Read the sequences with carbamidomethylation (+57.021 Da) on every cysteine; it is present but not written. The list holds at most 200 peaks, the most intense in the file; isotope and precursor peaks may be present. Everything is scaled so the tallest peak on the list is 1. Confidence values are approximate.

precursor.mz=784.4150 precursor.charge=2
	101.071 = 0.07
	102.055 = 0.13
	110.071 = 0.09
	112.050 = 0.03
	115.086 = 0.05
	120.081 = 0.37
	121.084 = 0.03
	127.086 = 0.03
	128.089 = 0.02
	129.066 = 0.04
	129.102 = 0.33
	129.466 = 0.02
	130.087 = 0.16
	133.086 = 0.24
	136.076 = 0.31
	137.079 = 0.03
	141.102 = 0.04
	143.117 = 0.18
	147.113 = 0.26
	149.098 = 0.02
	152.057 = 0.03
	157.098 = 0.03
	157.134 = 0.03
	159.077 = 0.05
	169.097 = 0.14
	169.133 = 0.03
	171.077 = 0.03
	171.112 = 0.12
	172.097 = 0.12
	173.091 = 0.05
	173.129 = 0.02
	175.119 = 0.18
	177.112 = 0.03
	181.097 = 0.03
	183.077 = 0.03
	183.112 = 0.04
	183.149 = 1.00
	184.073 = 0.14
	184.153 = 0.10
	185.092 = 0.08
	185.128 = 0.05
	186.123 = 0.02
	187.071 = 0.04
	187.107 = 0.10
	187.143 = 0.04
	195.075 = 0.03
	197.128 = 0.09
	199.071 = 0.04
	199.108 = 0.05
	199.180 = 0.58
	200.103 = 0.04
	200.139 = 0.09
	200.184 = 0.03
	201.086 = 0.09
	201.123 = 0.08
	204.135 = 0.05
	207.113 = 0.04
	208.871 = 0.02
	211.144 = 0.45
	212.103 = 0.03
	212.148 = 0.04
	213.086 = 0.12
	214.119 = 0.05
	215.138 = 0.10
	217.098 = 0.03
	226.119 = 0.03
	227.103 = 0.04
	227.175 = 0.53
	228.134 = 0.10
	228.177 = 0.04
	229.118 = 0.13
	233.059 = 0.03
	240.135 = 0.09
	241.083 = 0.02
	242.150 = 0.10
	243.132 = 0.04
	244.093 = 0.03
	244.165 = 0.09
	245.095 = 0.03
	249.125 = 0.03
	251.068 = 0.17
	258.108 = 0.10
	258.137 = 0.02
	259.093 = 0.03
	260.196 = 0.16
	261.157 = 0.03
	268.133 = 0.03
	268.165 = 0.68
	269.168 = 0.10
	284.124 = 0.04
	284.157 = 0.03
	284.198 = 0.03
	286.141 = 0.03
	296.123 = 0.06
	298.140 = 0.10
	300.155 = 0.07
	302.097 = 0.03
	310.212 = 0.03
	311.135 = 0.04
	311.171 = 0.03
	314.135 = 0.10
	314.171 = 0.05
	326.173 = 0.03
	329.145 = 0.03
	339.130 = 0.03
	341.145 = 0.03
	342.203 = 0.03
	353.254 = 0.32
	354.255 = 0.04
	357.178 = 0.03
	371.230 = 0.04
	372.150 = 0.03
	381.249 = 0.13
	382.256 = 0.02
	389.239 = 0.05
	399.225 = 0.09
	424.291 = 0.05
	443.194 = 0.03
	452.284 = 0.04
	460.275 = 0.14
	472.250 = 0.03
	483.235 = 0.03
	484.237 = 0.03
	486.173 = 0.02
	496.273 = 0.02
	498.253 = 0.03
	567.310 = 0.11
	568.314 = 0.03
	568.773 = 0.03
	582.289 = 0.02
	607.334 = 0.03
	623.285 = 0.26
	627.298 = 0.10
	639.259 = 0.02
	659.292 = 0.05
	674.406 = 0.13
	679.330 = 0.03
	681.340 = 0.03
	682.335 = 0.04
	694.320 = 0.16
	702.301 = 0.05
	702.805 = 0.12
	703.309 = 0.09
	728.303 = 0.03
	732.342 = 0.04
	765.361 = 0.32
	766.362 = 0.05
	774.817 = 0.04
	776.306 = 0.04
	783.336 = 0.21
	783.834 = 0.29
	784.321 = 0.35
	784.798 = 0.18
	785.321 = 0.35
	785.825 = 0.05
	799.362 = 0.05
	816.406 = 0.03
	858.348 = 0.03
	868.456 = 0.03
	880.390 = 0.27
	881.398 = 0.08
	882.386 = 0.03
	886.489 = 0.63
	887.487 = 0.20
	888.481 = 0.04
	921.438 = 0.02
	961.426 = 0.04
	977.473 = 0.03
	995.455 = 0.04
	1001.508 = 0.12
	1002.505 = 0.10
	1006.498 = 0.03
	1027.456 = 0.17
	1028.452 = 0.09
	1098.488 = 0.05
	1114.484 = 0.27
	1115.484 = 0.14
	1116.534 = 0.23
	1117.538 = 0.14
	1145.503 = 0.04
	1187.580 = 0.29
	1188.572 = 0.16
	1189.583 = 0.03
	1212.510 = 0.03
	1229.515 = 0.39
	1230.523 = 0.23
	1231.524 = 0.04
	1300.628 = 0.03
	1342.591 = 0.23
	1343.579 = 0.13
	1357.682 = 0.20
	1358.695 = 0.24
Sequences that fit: {"PLGLADDPDTLAELK": "near certain"}
Chemical formula: C69H114N16O25
Mass error: +0.9 ppm
Matched intensity: 37%
Interpreted peaks: 102.055 is imm E | 129.102 is y1-H2O+ | 130.087 is y1-NH3+ | 147.113 is y1+ | 183.149 is a2+ | 184.153 is a2+ isotope | 211.144 is b2+ | 212.148 is b2+ isotope | 242.150 is internal-GLA | 260.196 is y2+ | 268.165 is b3+ | 269.168 is b3+ isotope | 284.198 is internal-LGL | 296.123 is internal-PDT-H2O | 300.155 is internal-LAD | 302.097 is internal-ADD | 314.135 is internal-PDT | 314.171 is internal-LAE | 353.254 is a4+ | 354.255 is a4+ isotope | 357.178 is internal-GLAD | 371.230 is y3-H2O+ | 381.249 is b4+ | 382.256 is b4+ isotope | 389.239 is y3+ | 424.291 is a5+ | 452.284 is b5+ | 460.275 is y4+ | 498.253 is internal-PDTLA | 567.310 is b6+ | 568.314 is b6+ isotope | 627.298 is internal-PDTLAE | 674.406 is y6+ | 682.335 is b7+ | 886.489 is y8+ | 887.487 is y8+ isotope | 995.455 is b10+ | 1001.508 is y9+ | 1002.505 is y9+ isotope | 1116.534 is y10+ | 1117.538 is y10+ isotope | 1187.580 is y11+ | 1357.682 is y13+ | 1358.695 is y13+ isotope

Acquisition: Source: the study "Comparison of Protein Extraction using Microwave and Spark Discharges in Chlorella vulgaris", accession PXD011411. The sample was sourced from Chlorella vulgaris. Conditions of this sample: material: whole cells; treatment: spark discharge; extract: pellet; time: directly processed. enzyme=trypsin. Which instrument and fragmentation? Q Exactive and HCD.